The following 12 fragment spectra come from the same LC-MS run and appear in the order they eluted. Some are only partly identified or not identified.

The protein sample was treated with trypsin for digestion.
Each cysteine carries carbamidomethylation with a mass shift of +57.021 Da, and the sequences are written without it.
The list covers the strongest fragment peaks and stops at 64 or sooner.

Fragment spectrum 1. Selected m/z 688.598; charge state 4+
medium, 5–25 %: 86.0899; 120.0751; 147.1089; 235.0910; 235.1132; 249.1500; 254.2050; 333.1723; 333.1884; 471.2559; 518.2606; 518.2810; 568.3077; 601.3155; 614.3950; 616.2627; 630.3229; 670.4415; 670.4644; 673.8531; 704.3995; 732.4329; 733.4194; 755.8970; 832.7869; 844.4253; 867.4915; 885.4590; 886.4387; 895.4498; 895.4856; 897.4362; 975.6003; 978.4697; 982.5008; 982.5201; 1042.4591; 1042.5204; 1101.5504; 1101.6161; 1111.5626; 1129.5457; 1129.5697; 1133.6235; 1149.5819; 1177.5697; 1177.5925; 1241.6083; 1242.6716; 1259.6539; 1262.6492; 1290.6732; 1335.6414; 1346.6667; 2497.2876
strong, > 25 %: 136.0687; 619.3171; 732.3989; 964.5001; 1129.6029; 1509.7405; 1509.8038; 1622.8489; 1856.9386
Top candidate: VRFDTLYSFIYSPRPFTEAGAWK
ID confidence: strong, 90%
Chemical formula: C132H187N31O34
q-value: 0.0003
Order not fixed by the main ion series: V1-D4, P13-A21, W22-K23
Peak assignments: {"333.1884": "y2", "1259.6539": "y11", "630.3229": "y11^2+", "1346.6667": "y12", "673.8531": "y12^2+", "1509.7405": "y13", "1622.8489": "y14", "885.4590": "y15^2+", "1856.9386": "y16", "518.2810": "b4", "619.3171": "b5", "732.3989": "b6", "895.4498": "b7", "982.5008": "b8", "1129.5697": "b9", "1242.6716": "b10", "601.3155": "b5-18", "964.5001": "b8-18", "1111.5626": "b9-18", "1101.5504": "b18-18^2+"}

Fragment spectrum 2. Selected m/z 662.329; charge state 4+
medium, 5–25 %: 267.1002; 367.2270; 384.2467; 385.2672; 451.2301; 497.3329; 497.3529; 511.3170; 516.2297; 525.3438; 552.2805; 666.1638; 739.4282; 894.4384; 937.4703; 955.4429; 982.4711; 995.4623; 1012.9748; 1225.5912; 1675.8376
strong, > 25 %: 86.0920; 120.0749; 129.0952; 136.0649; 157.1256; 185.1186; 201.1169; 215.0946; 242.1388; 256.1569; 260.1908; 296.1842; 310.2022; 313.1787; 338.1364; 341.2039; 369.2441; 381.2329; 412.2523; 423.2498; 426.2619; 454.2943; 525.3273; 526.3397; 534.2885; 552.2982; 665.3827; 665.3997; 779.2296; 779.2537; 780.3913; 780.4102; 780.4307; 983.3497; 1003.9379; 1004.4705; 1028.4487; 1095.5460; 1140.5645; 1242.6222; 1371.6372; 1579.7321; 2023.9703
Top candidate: LAALGVVDNAITHEFNSNDLEYLK
ID confidence: strong, 90%
Chemical formula: C118H184N30O39
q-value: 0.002
Order not fixed by the main ion series: L1-L4, G5-V6, V7-D8, N9-H13, N16-N18, E21-K24
Peak assignments: {"552.2982": "y4", "665.3827": "y5", "780.4102": "y6", "1095.5460": "y9", "1242.6222": "y10", "1371.6372": "y11", "369.2441": "b4", "525.3438": "b6", "739.4282": "b8", "534.2885": "y4-18", "1225.5912": "y10-17", "982.4711": "b19-18^2+"}

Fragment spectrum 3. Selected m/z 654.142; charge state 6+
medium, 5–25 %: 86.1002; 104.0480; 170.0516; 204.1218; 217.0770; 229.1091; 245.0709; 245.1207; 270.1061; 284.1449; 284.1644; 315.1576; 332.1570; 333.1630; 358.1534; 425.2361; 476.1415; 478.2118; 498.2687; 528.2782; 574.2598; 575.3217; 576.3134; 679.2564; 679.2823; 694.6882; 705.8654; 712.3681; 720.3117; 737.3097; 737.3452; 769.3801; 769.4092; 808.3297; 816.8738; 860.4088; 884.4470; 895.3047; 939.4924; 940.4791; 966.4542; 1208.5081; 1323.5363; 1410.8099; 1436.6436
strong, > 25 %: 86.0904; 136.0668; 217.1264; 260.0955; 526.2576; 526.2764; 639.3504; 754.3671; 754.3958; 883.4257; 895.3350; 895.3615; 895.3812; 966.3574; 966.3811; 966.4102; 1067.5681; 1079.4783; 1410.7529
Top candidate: MQVSQYLYQNAQSIWGDCISHPFVQGIGHGTLER
ID confidence: weak, 60%
Peak assignments: {"575.3217": "y5", "712.3681": "y6", "769.4092": "y7", "939.4924": "y9", "1067.5681": "y10", "1410.7529": "y13", "705.8654": "y13^2+", "574.2598": "b5", "720.3117": "b6-17", "1436.6436": "b12-18"}

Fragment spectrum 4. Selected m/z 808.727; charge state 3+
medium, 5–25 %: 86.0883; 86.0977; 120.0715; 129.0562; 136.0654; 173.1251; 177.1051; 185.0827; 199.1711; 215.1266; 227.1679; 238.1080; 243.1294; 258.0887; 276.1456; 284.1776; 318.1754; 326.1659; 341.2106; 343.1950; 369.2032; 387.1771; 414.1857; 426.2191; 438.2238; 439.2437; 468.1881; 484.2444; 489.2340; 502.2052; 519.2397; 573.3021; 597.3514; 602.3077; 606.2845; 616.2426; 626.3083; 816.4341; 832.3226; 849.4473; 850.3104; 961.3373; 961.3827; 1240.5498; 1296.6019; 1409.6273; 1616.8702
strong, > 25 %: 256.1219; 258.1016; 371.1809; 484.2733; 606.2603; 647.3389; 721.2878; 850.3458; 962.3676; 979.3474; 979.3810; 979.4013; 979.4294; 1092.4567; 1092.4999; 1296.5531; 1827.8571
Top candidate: GAEILIYPSAIGFLEEDSNEEK
ID confidence: strong, 90%
Chemical formula: C108H166N24O39
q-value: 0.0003
Order not fixed by the main ion series: G1-L5, Y7-A10, G12-F13, N19-K22
Peak assignments: {"519.2397": "y4", "606.2845": "y5", "721.2878": "y6", "850.3458": "y7", "979.3810": "y8", "1092.4567": "y9", "1296.5531": "y11", "1409.6273": "y12", "1827.8571": "y16", "484.2733": "b5", "597.3514": "b6", "502.2052": "y4-17", "832.3226": "y7-18", "961.3827": "y8-18", "962.3676": "y8-17", "573.3021": "int(PSAIGF)", "86.0977": "imm L/I"}

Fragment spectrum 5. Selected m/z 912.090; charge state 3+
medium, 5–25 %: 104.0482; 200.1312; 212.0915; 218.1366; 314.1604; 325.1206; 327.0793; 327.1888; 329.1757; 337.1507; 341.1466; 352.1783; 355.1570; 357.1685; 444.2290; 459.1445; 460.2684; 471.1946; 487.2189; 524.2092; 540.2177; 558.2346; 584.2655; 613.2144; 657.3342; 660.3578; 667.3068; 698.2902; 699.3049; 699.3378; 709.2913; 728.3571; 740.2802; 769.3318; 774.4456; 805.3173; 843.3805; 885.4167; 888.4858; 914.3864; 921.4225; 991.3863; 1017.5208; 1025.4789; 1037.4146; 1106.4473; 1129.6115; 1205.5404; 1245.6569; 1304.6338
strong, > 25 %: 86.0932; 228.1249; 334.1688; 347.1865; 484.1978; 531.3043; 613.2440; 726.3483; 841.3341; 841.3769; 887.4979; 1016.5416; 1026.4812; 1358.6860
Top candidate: (+42.01)-MTQEELDALMNDGDLENLEALEAK
ID confidence: strong, 90%
Chemical formula: C113H184N28O46S2
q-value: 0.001
Order not fixed by the main ion series: M1-D14, N17-L18, E22-K24
Peak assignments: {"347.1865": "y3", "460.2684": "y4", "531.3043": "y5", "660.3578": "y6", "887.4979": "y8", "1016.5416": "y9", "1129.6115": "y10", "329.1757": "y3-18"}

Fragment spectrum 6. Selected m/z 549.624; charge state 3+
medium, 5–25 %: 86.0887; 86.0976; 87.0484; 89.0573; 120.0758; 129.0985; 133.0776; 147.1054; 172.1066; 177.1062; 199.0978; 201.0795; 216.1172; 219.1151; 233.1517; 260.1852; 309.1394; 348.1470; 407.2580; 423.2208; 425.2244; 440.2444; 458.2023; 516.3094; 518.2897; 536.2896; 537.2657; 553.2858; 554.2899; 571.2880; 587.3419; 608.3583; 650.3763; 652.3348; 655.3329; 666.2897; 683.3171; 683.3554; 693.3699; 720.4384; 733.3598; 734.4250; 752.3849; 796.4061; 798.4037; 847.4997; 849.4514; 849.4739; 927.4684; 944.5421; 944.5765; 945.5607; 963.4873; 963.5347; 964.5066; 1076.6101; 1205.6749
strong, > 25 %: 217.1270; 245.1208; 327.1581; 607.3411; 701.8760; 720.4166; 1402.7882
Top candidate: MIPTQLNEIAEFLK
ID confidence: strong, 90%
Chemical formula: C75H123N17O22S
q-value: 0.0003
Order not fixed by the main ion series: M1-I2, P3-Q5, L6-N7, A10-E11, F12-K14
Peak assignments: {"407.2580": "y3", "607.3411": "y5", "720.4384": "y6", "849.4739": "y7", "1076.6101": "y9", "701.8760": "y12^2+", "571.2880": "b5", "798.4037": "b7", "927.4684": "b8", "518.2897": "y4-18", "693.3699": "y12-17^2+", "425.2244": "b4-18", "553.2858": "b5-18", "554.2899": "int(PTQLN)", "86.0976": "imm L/I"}

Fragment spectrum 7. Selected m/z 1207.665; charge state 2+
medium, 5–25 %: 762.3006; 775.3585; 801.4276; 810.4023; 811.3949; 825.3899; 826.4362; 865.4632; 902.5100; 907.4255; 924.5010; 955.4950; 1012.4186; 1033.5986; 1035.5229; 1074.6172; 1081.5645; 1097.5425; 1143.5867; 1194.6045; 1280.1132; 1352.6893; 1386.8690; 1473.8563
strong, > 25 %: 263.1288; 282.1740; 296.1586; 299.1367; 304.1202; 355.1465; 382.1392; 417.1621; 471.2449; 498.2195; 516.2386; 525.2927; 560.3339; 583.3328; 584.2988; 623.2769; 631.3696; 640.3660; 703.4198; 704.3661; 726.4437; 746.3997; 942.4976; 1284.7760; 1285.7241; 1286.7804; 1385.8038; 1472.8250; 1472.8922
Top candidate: SSGQGVIEALSTPLATSLAASNLVK
ID confidence: strong, 90%
Chemical formula: C104H180N28O37
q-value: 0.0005
Order not fixed by the main ion series: S1-V6, I7-L10, P13-L14, A15-A19, S21-K25
Peak assignments: {"560.3339": "y5", "631.3696": "y6", "1074.6172": "y11", "1284.7760": "y13", "1385.8038": "y14", "1472.8250": "y15", "516.2386": "b6", "942.4976": "b10", "811.3949": "b9-18"}

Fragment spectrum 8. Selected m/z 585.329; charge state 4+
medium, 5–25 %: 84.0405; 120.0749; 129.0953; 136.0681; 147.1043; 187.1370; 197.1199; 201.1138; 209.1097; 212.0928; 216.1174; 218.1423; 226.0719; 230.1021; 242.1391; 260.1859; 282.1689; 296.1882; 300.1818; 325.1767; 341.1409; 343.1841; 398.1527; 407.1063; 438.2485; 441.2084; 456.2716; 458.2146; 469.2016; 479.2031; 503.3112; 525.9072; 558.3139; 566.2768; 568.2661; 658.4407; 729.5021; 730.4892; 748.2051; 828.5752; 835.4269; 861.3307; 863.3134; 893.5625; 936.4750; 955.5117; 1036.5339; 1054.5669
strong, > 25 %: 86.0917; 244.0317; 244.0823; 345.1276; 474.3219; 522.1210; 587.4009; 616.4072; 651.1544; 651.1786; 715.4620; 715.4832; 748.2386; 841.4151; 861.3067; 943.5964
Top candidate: TTLGPNEQLVLTQDLGALTIIK
ID confidence: weak, 60%
Peak assignments: {"474.3219": "y4", "587.4009": "y5", "658.4407": "y6", "715.4620": "y7", "936.4750": "b9-18"}

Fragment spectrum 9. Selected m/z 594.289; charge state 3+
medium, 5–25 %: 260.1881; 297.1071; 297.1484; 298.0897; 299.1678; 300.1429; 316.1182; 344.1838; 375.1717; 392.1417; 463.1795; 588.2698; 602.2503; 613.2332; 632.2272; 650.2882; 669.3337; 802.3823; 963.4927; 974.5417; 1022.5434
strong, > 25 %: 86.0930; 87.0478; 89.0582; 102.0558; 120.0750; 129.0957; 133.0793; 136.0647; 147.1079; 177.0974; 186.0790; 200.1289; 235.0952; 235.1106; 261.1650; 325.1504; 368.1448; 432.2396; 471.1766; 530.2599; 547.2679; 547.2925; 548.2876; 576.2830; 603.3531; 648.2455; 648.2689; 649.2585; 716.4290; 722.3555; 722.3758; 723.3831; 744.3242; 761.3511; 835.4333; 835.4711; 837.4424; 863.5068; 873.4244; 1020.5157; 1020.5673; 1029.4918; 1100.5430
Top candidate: DFEANAIGQIGEEFLK
ID confidence: strong, 90%
Chemical formula: C80H121N19O27
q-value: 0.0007
Order not fixed by the main ion series: D1-E3, N5-A6, G8-Q9, G11-K16
Peak assignments: {"722.3758": "y6", "835.4711": "y7", "1020.5157": "y9", "392.1417": "b3", "463.1795": "b4", "648.2689": "b6", "761.3511": "b7", "744.3242": "b7-17", "235.1106": "a2", "102.0558": "imm E"}

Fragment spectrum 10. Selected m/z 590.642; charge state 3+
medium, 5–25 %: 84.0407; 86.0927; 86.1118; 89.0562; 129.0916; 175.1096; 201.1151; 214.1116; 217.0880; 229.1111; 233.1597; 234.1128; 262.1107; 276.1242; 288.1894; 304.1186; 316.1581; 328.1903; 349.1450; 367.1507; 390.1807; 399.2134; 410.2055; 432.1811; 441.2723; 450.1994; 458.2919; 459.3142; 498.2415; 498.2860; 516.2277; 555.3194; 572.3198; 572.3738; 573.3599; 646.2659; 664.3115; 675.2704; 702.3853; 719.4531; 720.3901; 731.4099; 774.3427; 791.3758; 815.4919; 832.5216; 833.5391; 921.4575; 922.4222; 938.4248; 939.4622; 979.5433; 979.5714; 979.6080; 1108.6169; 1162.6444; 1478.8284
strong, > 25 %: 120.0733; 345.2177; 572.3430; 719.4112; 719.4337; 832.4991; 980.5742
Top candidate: VNTSNFQFLFNLGLR
ID confidence: strong, 90%
Chemical formula: C82H124N22O22
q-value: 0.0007
Order not fixed by the main ion series: V1-N5, F6-Q7, N11-L12, G13-R15
Peak assignments: {"345.2177": "y3", "572.3430": "y5", "719.4112": "y6", "832.4991": "y7", "979.5714": "y8", "516.2277": "b5", "791.3758": "b7", "938.4248": "b8", "328.1903": "y3-17", "441.2723": "y4-17", "555.3194": "y5-17", "702.3853": "y6-17", "815.4919": "y7-17", "646.2659": "b6-17", "774.3427": "b7-17", "349.1450": "int(SNF)", "86.0927": "imm L/I"}

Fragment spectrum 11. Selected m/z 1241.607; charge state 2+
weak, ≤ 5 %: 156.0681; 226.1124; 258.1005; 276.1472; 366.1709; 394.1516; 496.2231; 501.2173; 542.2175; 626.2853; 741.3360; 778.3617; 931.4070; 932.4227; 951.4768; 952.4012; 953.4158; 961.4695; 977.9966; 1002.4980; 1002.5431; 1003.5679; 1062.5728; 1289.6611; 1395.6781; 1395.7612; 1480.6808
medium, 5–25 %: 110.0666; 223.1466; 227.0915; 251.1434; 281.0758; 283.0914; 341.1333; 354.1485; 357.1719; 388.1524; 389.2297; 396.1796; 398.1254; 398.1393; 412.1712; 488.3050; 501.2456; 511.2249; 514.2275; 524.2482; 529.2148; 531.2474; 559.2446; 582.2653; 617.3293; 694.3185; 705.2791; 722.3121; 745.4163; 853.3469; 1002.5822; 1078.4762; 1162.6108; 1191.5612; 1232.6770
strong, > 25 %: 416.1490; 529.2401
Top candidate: YDHIPENAFYMVGSIQEVLEK
ID confidence: strong, 90%
Chemical formula: C113H168N26O35S
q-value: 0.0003
Order not fixed by the main ion series: Y1-H3, E6-Y10, M11-V12, G13-I15, Q16-E17, V18-K21
Peak assignments: {"488.3050": "y4", "745.4163": "y6", "1002.5431": "y9", "1232.6770": "y11", "416.1490": "b3", "529.2401": "b4", "626.2853": "b5", "1480.6808": "b12", "398.1393": "b3-18", "511.2249": "b4-18", "501.2456": "a4", "722.3121": "int(PENAFY)"}

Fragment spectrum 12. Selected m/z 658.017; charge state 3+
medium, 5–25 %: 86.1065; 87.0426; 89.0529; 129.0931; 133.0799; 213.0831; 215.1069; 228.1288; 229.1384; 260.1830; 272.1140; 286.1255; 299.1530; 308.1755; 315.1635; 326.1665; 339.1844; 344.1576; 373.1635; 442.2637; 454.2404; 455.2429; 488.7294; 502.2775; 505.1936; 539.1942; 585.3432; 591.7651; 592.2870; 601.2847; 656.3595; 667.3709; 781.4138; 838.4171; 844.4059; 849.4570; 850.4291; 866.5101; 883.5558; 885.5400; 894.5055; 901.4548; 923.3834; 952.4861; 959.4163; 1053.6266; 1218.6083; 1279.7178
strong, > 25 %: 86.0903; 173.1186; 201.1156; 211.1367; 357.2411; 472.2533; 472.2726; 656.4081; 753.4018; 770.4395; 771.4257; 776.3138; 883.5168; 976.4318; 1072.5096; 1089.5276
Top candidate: TVGDVFGENGLLNALDPIK
ID confidence: strong, 90%
Chemical formula: C88H142N22O29
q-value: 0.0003
Order not fixed by the main ion series: T1-N9, A14-L15, D16-K19
Peak assignments: {"472.2726": "y4", "656.4081": "y6", "770.4395": "y7", "883.5168": "y8", "442.2637": "y8^2+", "1053.6266": "y10", "976.4318": "b10", "1089.5276": "b11", "455.2429": "y4-17", "228.1288": "y4-17^2+", "753.4018": "y7-17", "866.5101": "y8-17", "959.4163": "b10-17", "1072.5096": "b11-17"}